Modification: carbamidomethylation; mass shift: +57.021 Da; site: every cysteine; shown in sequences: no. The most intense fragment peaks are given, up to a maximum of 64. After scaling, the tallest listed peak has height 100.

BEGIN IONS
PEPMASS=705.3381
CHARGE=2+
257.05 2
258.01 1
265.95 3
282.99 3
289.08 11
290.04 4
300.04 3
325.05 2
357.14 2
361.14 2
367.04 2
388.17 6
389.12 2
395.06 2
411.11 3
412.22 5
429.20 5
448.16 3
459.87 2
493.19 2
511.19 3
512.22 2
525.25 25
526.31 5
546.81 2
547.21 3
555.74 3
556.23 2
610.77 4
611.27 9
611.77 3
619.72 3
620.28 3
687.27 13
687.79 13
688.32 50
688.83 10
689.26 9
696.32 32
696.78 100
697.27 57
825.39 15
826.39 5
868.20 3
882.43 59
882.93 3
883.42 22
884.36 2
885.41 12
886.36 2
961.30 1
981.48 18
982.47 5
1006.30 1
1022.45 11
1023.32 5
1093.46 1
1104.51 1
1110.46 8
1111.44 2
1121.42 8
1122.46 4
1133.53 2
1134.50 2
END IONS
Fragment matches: b3-NH3 = 282.99; y3 = 289.08; b3 = 300.04; y4 = 388.17; y4 iso1 = 389.12; b4-H2O = 411.11; b4-NH3 = 412.22; b4 = 429.20; b5-NH3 = 511.19; y5 = 525.25; y5 iso1 = 526.31; y10^2 = 555.74; y11-H2O^2 = 610.77; y11^2 = 619.72; y6 = 688.32; prec-H2O^2 = 696.78; prec-NH3^2 = 697.27; y7 = 825.39; y7 iso1 = 826.39; y8 = 882.43; b8 = 885.41; b8 iso1 = 886.36; y9 = 981.48; y9 iso1 = 982.47; b9 = 1022.45; b9 iso1 = 1023.32; y10 = 1110.46; y10 iso1 = 1111.44; b10 = 1121.42; b10 iso1 = 1122.46
Match: NGQEVGHYHVGGR
Conf.: 0.99
Modified residues: none; Molecular formula: C59H88N22O19; Precursor error: +1.4 ppm; Bond coverage: 9 of 12; Protein: TetH (tetH, A4ZV25); Organism: Acidithiobacillus caldus; Observed mass: 1408.662 Da; Residues the ladder does not order: N1-G2, G11-R13

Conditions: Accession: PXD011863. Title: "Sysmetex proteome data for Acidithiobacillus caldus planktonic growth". The sample was obtained from Acidithiobacillus caldus. Part of a biomining project studying planktonic and mineral-attached (biofilm) cells of acidophilic bacteria during chalcopyrite bioleaching, alone or in combinations and inoculation orders. This dataset holds proteomes of planktonic Acidithiobacillus caldus cells. Conditions of this sample: material: planktonic cells. The protease used was trypsin. The peptides were measured on LTQ Orbitrap Elite. Fragment tolerance: 0.5 m/z.